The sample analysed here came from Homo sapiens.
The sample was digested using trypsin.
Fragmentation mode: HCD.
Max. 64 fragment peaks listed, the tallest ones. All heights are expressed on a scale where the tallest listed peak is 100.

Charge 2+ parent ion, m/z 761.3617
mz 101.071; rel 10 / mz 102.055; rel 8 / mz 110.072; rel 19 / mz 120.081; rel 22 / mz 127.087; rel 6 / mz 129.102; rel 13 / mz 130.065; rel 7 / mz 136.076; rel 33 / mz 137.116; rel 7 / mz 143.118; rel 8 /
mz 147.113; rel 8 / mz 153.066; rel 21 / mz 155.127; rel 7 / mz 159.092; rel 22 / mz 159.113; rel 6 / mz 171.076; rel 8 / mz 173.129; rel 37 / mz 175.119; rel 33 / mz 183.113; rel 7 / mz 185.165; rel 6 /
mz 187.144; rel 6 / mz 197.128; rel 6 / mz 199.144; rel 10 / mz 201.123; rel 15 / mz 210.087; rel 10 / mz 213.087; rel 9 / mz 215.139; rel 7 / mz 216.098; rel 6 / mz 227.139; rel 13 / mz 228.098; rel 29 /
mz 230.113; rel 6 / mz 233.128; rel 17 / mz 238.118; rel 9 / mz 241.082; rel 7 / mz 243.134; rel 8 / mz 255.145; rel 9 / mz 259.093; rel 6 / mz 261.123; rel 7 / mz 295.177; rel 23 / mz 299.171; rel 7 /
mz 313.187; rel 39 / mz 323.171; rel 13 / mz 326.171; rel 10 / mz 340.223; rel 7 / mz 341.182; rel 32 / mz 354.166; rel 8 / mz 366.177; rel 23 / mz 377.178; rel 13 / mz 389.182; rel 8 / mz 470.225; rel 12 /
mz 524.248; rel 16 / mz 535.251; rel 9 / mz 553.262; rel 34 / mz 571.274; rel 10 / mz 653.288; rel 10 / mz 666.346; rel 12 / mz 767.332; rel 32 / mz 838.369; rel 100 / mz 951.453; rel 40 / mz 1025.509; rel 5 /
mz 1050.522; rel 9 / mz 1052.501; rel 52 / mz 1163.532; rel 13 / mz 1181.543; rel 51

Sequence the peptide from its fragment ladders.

Precursor m/z 761.3617, charge 2+, neutral mass 1520.709 Da.

y ions in order from the C-terminus, measured from water plus a proton (19.018):
y1 175.119: +156.101 = R
y3 377.178: +202.059 = possibly A + M, or D + S (order not shown)
y4 524.248: +147.070 = F
y5 653.288: +129.040 = E
y6 767.332: +114.044 = N
y7 838.369: +71.037 = A
y8 951.453: +113.084 = L/I
y9 1052.501: +101.048 = T
y10 1181.543: +129.042 = E
Step from the final y ion to the whole peptide (MH+): 340.17 = a stretch that the mass alone does not identify

b ions: N-terminus first, starting mass one proton (1.007):
b? 171.076: +170.069 = a stretch that the mass alone does not identify
b? 228.098: +57.022 = G
b? 341.182: +113.084 = L/I
b? 470.225: +129.043 = E
b? 571.274: +101.049 = T

That gives [170.069]GLETLANEF[202.059]R; these steps do not settle the rest. Leu and Ile weigh the same, so both are written L.

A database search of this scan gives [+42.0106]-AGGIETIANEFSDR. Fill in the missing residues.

Gap 170.069 -> [+42.0106]-AG (170.069)
Gap 202.059 -> SD (202.059)
Calculated mass 1520.711 Da; observed 1520.709 Da.

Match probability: 99%
Fragment annotation: y1 = 175.119 | y3 = 377.178 | y4 = 524.248 | y5 = 653.288 | y6 = 767.332 | y7 = 838.369 | y8 = 951.453 | y9 = 1052.501 | y10 = 1181.543 | b2 = 171.076 | b3 = 228.098 | b4 = 341.182 | b5 = 470.225 | b6 = 571.274 | y10-18 = 1163.532 | b2-18 = 153.066 | b3-18 = 210.087 | b4-18 = 323.171 | b6-18 = 553.262 | b7-18 = 666.346 | a4 = 313.187 | internal TI-28 = 187.144 | internal TI-18 = 197.128 | internal TI = 215.139 | internal IE = 243.134 | internal IAN = 299.171 | imm E = 102.055 | imm F = 120.081